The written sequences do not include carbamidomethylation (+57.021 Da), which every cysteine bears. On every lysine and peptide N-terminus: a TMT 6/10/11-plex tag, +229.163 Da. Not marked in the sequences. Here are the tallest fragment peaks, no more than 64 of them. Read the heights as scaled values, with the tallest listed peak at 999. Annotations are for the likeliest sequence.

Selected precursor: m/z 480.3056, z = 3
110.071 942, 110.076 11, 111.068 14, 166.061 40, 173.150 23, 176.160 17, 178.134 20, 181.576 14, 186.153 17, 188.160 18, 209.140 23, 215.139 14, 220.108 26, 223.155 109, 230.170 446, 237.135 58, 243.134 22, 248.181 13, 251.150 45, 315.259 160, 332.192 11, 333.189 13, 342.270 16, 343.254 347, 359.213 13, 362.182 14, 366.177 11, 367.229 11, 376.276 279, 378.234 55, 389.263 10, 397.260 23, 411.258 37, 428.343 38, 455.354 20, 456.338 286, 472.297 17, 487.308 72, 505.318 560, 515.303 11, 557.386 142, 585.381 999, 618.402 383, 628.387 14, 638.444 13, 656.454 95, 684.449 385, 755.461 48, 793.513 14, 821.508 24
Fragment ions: 376.276 y1 +K, 505.318 y2 +E, 618.402 y3 +I, 755.461 y4 +H, 378.234 y4++, 343.254 b1 +I, 456.338 b2 +I, 585.381 b3 +E, 684.449 b4 +V, 821.508 b5 +H, 411.258 b5++, 487.308 y2-H2O, 315.259 a1, 428.343 a2, 557.386 a3, 656.454 a4, 793.513 a5, 209.140 int VH-CO, 215.139 int IE-CO, 223.155 int HI-CO, 237.135 int VH, 243.134 int IE, 251.150 int HI, 366.177 int EVH, 110.071 imm H, 230.170 whole tag
Best candidate: IIEVHIEK - 99%
Modifications: only the fixed ones; Elemental formula: C61[13C]8H117N13[15N]2O17; Mass error: -0.8 ppm; Intensity explained: 93%; Backbone bonds with an ion: 7 of 7; Protein: 480-kDa ankyrinG (Ank3, W6PPR4); Residues: 2319-2326; Measured neutral mass: 1437.895 Da; Residues the ladder does not order: none

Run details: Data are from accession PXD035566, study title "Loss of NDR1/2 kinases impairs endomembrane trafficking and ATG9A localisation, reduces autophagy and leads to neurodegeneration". Derived from Mus musculus. Sample details: strain: C57BL/6J background; material: hippocampus; time: postnatal day 20; extract: total proteome (phospho-enrichment flow-through), high-pH reversed-phase fraction; tmt mix: 5 control and 5 Ndr1/2 double knockout hippocampi; fraction: high-pH fraction 4. Proteins were cut into peptides with trypsin. Acquired on Orbitrap Eclipse with HCD.